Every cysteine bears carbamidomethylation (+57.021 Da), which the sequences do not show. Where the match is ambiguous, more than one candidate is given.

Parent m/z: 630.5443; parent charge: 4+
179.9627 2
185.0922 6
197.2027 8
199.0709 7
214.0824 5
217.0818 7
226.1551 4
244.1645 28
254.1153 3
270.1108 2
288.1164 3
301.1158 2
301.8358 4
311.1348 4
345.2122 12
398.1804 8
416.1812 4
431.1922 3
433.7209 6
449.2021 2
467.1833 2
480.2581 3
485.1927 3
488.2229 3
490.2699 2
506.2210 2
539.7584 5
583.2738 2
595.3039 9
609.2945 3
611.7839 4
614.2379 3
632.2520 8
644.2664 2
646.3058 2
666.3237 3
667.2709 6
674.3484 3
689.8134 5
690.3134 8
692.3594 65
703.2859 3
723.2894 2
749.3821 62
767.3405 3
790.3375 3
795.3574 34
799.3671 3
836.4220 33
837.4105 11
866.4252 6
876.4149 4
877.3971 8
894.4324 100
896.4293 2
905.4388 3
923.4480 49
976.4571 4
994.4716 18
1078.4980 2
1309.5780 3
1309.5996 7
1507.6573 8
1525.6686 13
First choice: KVDHEGEVPSSGSSEASSGPSYTPK
Match confidence: high
Theoretical neutral mass: 2518.1460 Da | Precursor mass error: +0.8 ppm | Matched intensity: 83% | Backbone bonds with an ion: 17 of 24 | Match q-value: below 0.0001 | Observed mass: 2518.148 Da
Assignments:
mz,ion
185.09,int PS
199.07,int SE-H2O
217.08,int SE
226.16,y2-H2O
244.16,y2
288.12,int SEA
345.21,y3
398.18,b7++
449.20,int PSYT
480.26,b4
490.27,y4-H2O
539.76,b10++
583.27,b11++
595.30,y5
609.29,b5
611.78,b12++
646.31,b13-H2O++
666.32,b6
674.35,y6-H2O
689.81,b14-H2O++
690.31,b14-NH3++
692.36,y6
749.38,y7
790.34,b16-NH3++
795.36,b7
836.42,y8
876.41,b8-H2O
877.40,b8-NH3
894.43,b8
905.44,y9-H2O
923.45,y9
976.46,y10-H2O
994.47,y10
1078.50,b10
1309.60,b13
1507.66,b15-H2O
1525.67,b15

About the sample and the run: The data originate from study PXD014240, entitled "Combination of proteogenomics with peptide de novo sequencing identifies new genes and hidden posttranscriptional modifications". Species of origin: Sordaria macrospora. Proteogenomics study refining the genome annotation of the model fungus Sordaria macrospora by combining database searches, six-frame translation and de novo peptide sequencing. Wild-type mycelium was grown in different media (BMM, CM, SWG) and for different times (2 to 7 days) to cover developmental and physiological states, including detection of A-to-I RNA editing events. Sample conditions: strain: R19027 (wild type); genotype: wild type; genome: PRJNA391581; material: mycelium; time: 7 days; medium: BMM liquid medium; method: trypsin digestion, pH 8. The protease here was trypsin.